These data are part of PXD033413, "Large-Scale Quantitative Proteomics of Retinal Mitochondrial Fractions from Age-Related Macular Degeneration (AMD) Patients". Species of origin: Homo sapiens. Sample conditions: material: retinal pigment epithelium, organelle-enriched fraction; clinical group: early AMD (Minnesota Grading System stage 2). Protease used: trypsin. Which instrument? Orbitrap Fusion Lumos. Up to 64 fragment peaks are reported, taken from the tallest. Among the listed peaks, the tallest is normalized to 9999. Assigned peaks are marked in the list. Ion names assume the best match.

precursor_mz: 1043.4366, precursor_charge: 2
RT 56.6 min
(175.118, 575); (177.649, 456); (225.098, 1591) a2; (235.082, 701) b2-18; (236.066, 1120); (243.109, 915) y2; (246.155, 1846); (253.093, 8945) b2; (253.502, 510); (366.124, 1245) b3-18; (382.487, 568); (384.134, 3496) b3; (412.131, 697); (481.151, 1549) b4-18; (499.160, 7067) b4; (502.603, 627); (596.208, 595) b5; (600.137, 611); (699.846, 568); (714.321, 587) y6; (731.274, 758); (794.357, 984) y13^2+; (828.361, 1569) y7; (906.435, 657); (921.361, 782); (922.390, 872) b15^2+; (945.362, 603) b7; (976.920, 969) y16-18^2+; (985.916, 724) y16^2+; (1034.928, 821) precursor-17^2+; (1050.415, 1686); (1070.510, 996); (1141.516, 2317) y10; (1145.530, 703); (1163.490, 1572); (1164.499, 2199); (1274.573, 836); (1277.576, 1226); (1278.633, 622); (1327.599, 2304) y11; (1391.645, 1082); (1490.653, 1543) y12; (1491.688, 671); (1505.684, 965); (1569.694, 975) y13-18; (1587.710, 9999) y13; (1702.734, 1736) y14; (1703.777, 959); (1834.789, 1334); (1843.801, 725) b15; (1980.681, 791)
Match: DHMDPYWALENRDEAHS
Match confidence: secure, 99%
PTMs: none
Monoisotopic mass: 2084.8647 Da
Explained intensity: 68%
Cleavages seen: 10 of 16
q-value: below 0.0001
Organism: Homo sapiens
Neutral mass: 2084.859 Da
Residues the ladder does not order: A8-E10, R12-A15, H16-S17